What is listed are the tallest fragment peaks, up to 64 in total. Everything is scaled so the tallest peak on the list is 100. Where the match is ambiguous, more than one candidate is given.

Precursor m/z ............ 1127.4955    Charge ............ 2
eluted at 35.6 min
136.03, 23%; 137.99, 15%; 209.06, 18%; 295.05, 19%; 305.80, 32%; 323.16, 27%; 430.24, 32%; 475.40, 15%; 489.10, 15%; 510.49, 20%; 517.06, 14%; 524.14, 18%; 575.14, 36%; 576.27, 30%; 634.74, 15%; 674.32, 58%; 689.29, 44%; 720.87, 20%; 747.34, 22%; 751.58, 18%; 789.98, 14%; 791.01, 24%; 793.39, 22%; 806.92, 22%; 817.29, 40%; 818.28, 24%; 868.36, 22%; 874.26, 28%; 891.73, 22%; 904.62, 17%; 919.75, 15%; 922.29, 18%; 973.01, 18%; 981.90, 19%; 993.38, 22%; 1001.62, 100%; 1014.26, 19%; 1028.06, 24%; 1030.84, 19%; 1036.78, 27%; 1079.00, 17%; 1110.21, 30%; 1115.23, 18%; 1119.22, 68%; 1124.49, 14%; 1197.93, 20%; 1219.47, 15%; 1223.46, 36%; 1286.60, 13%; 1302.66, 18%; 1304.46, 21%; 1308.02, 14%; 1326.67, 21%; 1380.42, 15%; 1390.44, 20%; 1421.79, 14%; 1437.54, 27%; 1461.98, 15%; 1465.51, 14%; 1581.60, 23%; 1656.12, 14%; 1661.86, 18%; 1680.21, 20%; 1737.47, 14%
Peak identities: y(5) = 575.14; y(6) = 674.32; y(13) = 1380.42; y(14) = 1437.54; b(3) = 430.24; b(4) = 517.06; b(6) = 689.29; b(8) = 817.29; b(9) = 874.26; b(14) = 1304.46; b(16)^2 = 791.01; b(20)^2 = 1001.62; b(11)-18 = 1014.26; b(14)-18 = 1286.60; a(4) = 489.10; b(8) 13C = 818.28
Possible sequences: {"YEHSGDGAGSAGQSLYVANHAY": 0.99}
PTMs: none
Elemental formula: C97H136N28O35
Mass error: +1.8 ppm
Backbone bonds with an ion: 9 of 21
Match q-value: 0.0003
Neutral mass: 2252.976 Da
Order taken from the database: Y1-H3, G5-D6, G7-A8, S10-S14, L15-Y16, A18-H20, A21-Y22

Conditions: The sample comes from Xenopus laevis. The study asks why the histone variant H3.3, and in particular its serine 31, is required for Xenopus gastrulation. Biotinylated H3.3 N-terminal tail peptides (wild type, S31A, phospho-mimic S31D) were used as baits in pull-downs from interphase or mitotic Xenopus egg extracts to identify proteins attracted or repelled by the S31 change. Streptavidin beads carrying biotinylated H3.3 tail peptides incubated with interphase or mitotic egg extracts, washed, on-bead trypsin/LysC digestion, C18 StageTip desalting; RSLCnano nanoLC coupled to an Orbitrap Fusion Tribrid; Sequest HF search (Proteome Discoverer). Experimental condition: material: egg extract; extract: biotinylated H3.3 N-terminal tail peptide pull-down, streptavidin beads. Proteolysis was carried out with trypsin. Fragmentation by HCD. Expect fragment mass errors of up to 0.5 m/z.